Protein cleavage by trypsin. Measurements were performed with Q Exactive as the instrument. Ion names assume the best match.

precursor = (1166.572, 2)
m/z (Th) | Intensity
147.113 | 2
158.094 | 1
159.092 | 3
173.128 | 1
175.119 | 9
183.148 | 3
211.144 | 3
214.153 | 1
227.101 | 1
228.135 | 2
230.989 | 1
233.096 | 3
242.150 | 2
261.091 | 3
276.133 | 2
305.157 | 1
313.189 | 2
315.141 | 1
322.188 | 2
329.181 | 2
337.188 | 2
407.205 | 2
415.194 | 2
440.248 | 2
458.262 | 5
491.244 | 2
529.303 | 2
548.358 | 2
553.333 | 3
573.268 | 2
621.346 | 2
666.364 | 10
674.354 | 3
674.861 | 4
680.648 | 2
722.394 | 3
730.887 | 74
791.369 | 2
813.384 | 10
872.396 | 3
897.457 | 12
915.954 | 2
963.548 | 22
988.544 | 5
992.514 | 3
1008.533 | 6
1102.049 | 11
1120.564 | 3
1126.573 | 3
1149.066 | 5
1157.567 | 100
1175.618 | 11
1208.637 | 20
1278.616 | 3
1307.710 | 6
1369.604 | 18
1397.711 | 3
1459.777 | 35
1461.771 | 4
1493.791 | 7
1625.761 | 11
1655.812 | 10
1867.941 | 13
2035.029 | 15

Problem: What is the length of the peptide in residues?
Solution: The peptide is 19 residues long.

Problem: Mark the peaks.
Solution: 175.119: y1 | 322.188: y2 | 621.346: y4 | 963.548: y7 | 1175.618: y9 | 666.364: y10^2 | 730.887: y11^2 | 915.954: y15^2 | 1102.049: y18^2 | 261.091: b2 | 573.268: b5 | 872.396: b8 | 1369.604: b12 | 158.094: y1-NH3 | 305.157: y2-NH3 | 491.244: y3-NH3 | 1655.812: y13-NH3 | 233.096: a2 | 1157.567: precursor-H2O^2 | 214.153: internal-LQ-CO | 242.150: internal-LQ | 313.189: internal-LQA | 159.092: Imm-W

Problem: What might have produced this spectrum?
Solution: EMLQASPDERPDITQIWFR (prob. 99%)